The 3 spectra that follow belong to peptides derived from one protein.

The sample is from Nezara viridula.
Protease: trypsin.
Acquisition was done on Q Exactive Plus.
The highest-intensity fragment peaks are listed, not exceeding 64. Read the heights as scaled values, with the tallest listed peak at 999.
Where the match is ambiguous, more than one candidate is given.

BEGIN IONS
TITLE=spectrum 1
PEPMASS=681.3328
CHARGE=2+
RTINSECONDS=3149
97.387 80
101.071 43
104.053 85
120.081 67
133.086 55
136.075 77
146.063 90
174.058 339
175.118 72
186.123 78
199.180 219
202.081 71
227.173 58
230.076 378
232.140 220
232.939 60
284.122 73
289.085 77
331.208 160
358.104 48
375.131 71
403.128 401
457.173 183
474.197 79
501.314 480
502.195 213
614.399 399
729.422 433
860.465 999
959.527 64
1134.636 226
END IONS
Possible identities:
1) (ac)-MDNVMDIGLVGR | very high
Annotated peaks: 104.05 imm(M), 146.06 a(1), 174.06 b(1), 175.12 y(1), 202.08 DN-28 internal, 230.08 DN internal, 232.14 y(2), 289.09 b(2), 331.21 y(3), 375.13 a(3), 403.13 b(3), 474.20 a(4), 501.31 y(5), 502.20 b(4), 614.40 y(6), 729.42 y(7), 860.47 y(8), 959.53 y(9)

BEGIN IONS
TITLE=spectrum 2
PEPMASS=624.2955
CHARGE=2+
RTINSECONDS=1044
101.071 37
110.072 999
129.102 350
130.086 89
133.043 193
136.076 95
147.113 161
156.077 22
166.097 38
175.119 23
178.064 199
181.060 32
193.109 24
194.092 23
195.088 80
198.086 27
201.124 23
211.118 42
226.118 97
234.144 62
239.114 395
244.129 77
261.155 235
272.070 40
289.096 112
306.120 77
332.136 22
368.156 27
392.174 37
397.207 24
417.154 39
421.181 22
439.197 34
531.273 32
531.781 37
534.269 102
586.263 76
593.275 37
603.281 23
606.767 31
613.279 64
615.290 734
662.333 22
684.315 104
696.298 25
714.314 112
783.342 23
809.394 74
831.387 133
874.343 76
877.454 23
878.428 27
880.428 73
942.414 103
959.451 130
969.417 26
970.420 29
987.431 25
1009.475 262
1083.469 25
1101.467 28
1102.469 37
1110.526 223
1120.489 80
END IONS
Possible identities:
1) HTEAFQC(cam)LNK | very high
Annotated peaks: 101.07 imm(Q), 110.07 imm(H), 129.10 y(1)-18, 130.09 y(1)-17, 133.04 imm(C(cam)), 147.11 y(1), 211.12 a(2), 239.11 b(2), 244.13 y(2)-17, 261.16 y(2), 289.10 QC(cam) internal, 368.16 b(3), 421.18 b(4)-18, 439.20 b(4), 534.27 y(4), 586.26 b(5), 615.29 parent-18^2, 662.33 y(5), 696.30 b(6)-18, 714.31 b(6), 809.39 y(6), 874.34 b(7), 880.43 y(7), 969.42 b(8)-18, 970.42 b(8)-17, 987.43 b(8), 1009.48 y(8), 1083.47 b(9)-18, 1101.47 b(9), 1102.47 b(9) isotope, 1110.53 y(9)

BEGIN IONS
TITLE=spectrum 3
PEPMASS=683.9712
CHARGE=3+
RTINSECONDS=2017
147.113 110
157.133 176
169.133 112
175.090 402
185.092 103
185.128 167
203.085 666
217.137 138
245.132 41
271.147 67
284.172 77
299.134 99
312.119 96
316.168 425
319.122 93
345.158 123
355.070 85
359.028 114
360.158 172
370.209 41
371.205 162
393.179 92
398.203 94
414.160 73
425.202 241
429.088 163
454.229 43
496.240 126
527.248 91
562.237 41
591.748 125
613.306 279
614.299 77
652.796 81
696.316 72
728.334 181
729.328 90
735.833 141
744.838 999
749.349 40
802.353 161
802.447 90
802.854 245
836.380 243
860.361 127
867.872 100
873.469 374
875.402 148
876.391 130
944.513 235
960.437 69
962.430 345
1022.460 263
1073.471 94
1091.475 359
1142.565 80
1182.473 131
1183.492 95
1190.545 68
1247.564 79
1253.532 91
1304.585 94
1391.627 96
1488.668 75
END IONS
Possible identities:
1) MALMDPSGGVESFDGNASHK | very high
Annotated peaks: 147.11 y(1), 175.09 a(2), 185.09 PS internal, 203.09 b(2), 217.14 LM-28 internal, 245.13 LM internal, 284.17 y(2), 299.13 PSGG internal, 316.17 b(3), 360.16 LMD internal, 371.21 y(3), 398.20 PSGGV internal, 527.25 PSGGVE internal, 562.24 b(5), 613.31 y(6), 652.80 y(13)^2, 696.32 y(14)^2, 728.33 y(7), 735.83 y(15)-18^2, 744.84 y(15)^2, 802.35 y(16)^2, 802.85 y(16)^2 isotope, 860.36 b(9), 867.87 y(17)^2, 875.40 y(8), 962.43 y(9), 1073.47 y(10)-18, 1091.48 y(10), 1190.55 y(11), 1247.56 y(12), 1304.59 y(13), 1391.63 y(14), 1488.67 y(15)
Probably co-isolated: IAC(cam)WSNELMDK, 2+, precursor 683.81. Ions: 185.13 b(2), 345.16 b(3), 393.18 y(3), 749.35 y(6), 836.38 y(7), 1022.46 y(8), 1253.53 y(10)

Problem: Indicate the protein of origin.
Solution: Tetratricopeptide repeat protein 14 (NEZAVI_LOCUS100, A0A9P0GYU4).

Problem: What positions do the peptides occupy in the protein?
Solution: MDNVMDIGLVGR (1-12), HTEAFQCLNK (321-330), MALMDPSGGVESFDGNASHK (536-555).

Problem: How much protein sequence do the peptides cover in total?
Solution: The coverage comes to 42 of 1176 residues, or 4%.